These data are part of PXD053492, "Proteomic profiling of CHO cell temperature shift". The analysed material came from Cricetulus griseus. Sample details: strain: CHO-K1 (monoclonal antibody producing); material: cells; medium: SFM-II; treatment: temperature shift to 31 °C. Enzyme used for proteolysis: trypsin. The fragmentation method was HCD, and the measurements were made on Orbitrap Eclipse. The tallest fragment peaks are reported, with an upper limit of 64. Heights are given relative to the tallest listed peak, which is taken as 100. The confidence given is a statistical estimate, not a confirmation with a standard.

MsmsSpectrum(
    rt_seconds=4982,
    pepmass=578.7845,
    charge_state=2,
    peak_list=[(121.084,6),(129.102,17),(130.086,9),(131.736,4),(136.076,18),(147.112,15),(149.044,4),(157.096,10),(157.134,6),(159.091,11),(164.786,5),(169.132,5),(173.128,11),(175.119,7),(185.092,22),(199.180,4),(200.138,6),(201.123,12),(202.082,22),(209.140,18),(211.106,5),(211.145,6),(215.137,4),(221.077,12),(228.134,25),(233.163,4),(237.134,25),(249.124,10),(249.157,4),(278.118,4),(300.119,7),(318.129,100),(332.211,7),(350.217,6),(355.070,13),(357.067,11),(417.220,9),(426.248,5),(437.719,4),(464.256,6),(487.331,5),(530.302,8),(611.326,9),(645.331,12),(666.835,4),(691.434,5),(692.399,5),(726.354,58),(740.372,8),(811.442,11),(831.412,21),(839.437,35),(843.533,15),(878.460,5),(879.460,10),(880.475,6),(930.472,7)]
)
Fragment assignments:
| m/z | ion |
|---|---|
| 157.096 | internal PS-CO |
| 185.092 | internal PS |
| 200.138 | internal IN-CO |
| 209.140 | a2 |
| 211.145 | internal LP |
| 221.077 | y2 |
| 228.134 | internal IN |
| 237.134 | b2 |
| 300.119 | y3-H2O |
| 318.129 | y3 |
| 332.211 | b3-H2O |
| 350.217 | b3 |
| 464.256 | b4 |
| 611.326 | b5 |
| 726.354 | b6 |
| 811.442 | a7 |
| 839.437 | b7 |
First choice: HVINFDLPSD, probability 0.99
Calculated mass: 1155.5560 Da | Explained intensity: 52% | Cleavage: one end was not made by the enzyme | Residues whose order the peaks leave open: H1-V2, S9-D10